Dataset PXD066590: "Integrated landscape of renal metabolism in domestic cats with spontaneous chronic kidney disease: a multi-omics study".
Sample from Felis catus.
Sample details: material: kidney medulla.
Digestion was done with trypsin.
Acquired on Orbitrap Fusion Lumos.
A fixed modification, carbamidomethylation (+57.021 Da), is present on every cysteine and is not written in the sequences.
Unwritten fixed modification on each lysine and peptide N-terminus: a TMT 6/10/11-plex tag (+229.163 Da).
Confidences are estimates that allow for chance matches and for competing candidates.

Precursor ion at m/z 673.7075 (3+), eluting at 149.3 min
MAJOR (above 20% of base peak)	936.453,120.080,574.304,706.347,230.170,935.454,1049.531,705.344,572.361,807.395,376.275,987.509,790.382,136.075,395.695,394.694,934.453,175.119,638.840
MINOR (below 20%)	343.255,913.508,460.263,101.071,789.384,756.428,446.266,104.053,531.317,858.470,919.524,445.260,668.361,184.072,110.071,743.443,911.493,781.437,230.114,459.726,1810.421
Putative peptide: RGEVTFLEDVLNEIR (prob. 0.90)
Mods: only the fixed ones
Elemental formula: C86[13C]4H148N23[15N]O28
Theoretical neutral mass: 2018.0999 Da
Share of listed intensity explained: 23%
Cleavages seen: 5 of 14
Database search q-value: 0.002
From protein: Probable arginine--tRNA ligase, mitochondrial (RARS2, A0ABI7XDE8)
Location: 387-401
Neutral mass: 2018.101 Da
Order not fixed by the main ion series: R1-F6, V10-I14
Peak labels: 120.080 -> imm F, 175.119 -> y1, 230.170 -> tag ion, 460.263 -> b6++, 638.840 -> b9++, 743.443 -> y6, 858.470 -> y7, 919.524 -> b6, 987.509 -> y8